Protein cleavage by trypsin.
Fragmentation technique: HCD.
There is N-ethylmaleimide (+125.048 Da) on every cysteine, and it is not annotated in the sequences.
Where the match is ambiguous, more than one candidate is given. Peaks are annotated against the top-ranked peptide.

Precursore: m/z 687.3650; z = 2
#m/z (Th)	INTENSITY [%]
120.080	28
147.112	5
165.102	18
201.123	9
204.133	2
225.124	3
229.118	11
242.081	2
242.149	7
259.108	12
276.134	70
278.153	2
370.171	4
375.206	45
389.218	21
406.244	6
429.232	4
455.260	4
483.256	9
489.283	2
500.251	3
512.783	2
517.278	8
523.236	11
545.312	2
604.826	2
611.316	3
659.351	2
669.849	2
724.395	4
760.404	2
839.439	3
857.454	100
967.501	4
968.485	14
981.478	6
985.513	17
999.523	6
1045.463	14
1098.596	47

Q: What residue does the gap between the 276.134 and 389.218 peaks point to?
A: The residue matching the gap of 113.084 is leucine or isoleucine (L/I), residue mass 113.084.

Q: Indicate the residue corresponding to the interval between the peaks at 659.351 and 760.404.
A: That is a gap of 101.053, so it matches threonine (T) (residue mass 101.048).

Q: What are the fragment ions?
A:
m/z 147.112: y1 +K
m/z 278.153: y2 +M
m/z 375.206: y3 +P
m/z 545.312: y5 +GI
m/z 659.351: y6 +N
m/z 760.404: y7 +T
m/z 857.454: y8 +P
m/z 429.232: y8++
m/z 985.513: y9 +Q
m/z 1098.596: y10 +L
m/z 276.134: b2 +FQ
m/z 389.218: b3 +L
m/z 517.278: b4 +Q
m/z 999.523: b9
m/z 839.439: y8-H2O
m/z 967.501: y9-H2O
m/z 968.485: y9-NH3
m/z 604.826: y11-H2O++
m/z 259.108: b2-NH3
m/z 500.251: b4-NH3
m/z 489.283: a4
m/z 242.149: internal QL
m/z 370.171: internal PTNG
m/z 483.256: internal PTNGI
m/z 120.080: Imm-F

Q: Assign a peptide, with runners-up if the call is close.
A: FQLQPTNGIPMK, probability 0.99